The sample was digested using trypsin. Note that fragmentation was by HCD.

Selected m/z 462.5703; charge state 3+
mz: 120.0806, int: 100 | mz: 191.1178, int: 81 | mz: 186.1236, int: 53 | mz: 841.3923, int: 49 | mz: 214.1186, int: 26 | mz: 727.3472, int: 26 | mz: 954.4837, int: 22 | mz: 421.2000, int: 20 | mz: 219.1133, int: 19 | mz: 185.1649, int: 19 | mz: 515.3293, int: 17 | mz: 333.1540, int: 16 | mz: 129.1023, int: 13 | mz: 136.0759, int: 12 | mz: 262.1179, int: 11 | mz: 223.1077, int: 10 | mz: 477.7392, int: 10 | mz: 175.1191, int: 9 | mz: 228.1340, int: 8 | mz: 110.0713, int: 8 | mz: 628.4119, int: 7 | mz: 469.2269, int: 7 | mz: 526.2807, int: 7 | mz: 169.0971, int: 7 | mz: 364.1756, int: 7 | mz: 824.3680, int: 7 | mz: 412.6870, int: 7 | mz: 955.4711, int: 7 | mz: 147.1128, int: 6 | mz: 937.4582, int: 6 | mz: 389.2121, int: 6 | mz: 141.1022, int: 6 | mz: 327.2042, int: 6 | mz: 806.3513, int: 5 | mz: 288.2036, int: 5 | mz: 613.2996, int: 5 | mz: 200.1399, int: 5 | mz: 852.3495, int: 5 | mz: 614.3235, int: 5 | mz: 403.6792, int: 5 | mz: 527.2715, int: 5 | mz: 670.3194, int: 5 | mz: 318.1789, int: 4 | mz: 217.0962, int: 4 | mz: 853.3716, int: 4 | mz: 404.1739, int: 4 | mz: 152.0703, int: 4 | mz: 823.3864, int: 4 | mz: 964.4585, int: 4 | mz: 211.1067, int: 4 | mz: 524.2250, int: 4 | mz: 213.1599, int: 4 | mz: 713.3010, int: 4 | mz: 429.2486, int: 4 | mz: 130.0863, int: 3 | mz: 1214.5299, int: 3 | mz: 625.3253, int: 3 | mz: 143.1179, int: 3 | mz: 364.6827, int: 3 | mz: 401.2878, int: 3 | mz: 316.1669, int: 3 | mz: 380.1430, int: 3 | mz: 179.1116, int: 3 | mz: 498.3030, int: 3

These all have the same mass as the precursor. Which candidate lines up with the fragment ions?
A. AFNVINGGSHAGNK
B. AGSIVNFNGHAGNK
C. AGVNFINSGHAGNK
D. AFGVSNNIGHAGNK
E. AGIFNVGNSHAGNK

A, namely AFNVINGGSHAGNK. How many b and y ions does each candidate match? 15 for A, 4 for B, 6 for C, 5 for D and 7 for E.

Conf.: 0.99
Assigned peaks: 120.08 (F immonium), 191.12 (a2), 186.12 (int(NV-CO)), 841.39 (y9), 214.12 (int(NV)), 727.35 (y8), 954.48 (y10), 421.20 (y9++), 219.11 (b2), 185.16 (int(VI-CO)), 333.15 (b3), 129.10 (y1-H2O), 262.12 (int(FN)), 477.74 (y10++), 228.13 (int(IN)), 110.07 (H immonium), 469.23 (y10-NH3++), 526.28 (y5), 364.18 (y8++), 824.37 (y9-NH3), 412.69 (y9-NH3++), 147.11 (y1), 937.46 (y10-NH3), 389.21 (y4), 327.20 (int(NVI)), 613.30 (y6), 200.14 (int(IN-CO)), 527.27 (y11++), 670.32 (y7), 318.18 (y3), 823.39 (y9-H2O), 213.16 (int(VI)), 130.09 (y1-NH3)